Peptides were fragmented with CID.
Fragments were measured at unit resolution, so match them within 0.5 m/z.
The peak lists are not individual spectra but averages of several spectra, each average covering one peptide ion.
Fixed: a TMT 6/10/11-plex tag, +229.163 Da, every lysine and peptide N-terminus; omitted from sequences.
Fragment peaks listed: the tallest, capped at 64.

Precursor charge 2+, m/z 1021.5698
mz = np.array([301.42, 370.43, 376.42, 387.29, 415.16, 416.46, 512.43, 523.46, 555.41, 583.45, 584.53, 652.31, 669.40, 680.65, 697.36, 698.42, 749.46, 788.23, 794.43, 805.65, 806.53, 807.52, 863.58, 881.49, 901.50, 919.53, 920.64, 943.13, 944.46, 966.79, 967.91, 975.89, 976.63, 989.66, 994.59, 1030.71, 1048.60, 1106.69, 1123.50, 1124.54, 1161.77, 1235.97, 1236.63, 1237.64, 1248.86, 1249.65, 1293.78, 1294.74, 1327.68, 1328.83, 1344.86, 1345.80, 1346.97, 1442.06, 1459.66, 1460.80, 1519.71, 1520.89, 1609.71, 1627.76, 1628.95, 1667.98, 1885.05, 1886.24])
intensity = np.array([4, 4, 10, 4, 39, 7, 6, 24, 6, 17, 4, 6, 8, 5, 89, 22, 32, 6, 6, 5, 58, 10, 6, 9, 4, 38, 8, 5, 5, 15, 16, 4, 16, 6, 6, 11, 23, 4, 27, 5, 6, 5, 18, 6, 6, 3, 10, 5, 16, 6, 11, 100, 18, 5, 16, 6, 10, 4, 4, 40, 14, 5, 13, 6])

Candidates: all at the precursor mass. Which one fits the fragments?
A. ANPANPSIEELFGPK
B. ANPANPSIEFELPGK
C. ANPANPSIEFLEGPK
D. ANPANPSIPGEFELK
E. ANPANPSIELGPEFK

Answer: E, ANPANPSIELGPEFK.

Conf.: 0.99
Ion assignments:
301.42: b1
376.42: y1
387.29: a2
415.16: b2
512.43: b3
523.46: y2
555.41: a4
583.45: b4
584.53: b4 M+1
652.31: y3
669.40: a5
697.36: b5
698.42: b5 M+1
749.46: y4
794.43: b6
806.53: y5
807.52: y5 M+1
863.58: b7-H2O
881.49: b7
901.50: y6-H2O
919.53: y6
920.64: y6 M+1
976.63: b8-H2O
994.59: b8
1030.71: y7-H2O
1048.60: y7
1106.69: b9-NH3
1123.50: b9
1124.54: b9 M+1
1161.77: y8
1236.63: b10
1237.64: b10 M+1
1248.86: y9
1293.78: b11
1294.74: b11 M+1
1327.68: y10-H2O
1345.80: y10
1346.97: y10 M+1
1459.66: y11
1460.80: y11 M+1
1519.71: b13
1520.89: b13 M+1
1627.76: y13
1628.95: y13 M+1